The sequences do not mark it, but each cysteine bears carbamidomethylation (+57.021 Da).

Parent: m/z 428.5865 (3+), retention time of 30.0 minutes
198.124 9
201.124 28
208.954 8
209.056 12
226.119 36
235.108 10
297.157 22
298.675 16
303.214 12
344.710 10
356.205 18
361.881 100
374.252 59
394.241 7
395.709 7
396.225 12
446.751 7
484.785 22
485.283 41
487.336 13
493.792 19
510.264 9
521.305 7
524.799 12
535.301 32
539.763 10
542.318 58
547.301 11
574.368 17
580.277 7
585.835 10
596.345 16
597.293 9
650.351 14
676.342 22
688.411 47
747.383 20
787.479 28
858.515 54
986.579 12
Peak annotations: 303.214 -> y2+ +KR, 374.252 -> y3+ +A, 487.336 -> y4+ +I, 574.368 -> y5+ +S, 688.411 -> y6+ +N, 344.710 -> y6++, 787.479 -> y7+ +V, 394.241 -> y7++, 858.515 -> y8+ +A, 986.579 -> y9+ +Q, 493.792 -> y9++, 542.318 -> y10++ +P, 361.881 -> y10+++, 585.835 -> y11++ +S, 201.124 -> b2+ +LS, 596.345 -> b6+, 484.785 -> y9-H2O++, 485.283 -> y9-NH3++, 198.124 -> int. PQ-CO, 226.119 -> int. PQ, 297.157 -> int. PQA, 396.225 -> int. PQAV, 510.264 -> int. PQAVN
Peptide call: LSPQAVNSIAKR
Est. probability: 99%
Next best: none
Formula: C55H98N18O17; Explained intensity: 74%; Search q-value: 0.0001; Species: Homo sapiens; Precursor neutral mass: 1282.738 Da

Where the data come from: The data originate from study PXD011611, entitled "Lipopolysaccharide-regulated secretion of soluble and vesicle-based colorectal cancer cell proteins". Taxon: Homo sapiens. Recorded for this sample: health: colorectal cancer. Enzymatic digestion was performed using trypsin. Spectra were recorded on Q Exactive using HCD fragmentation.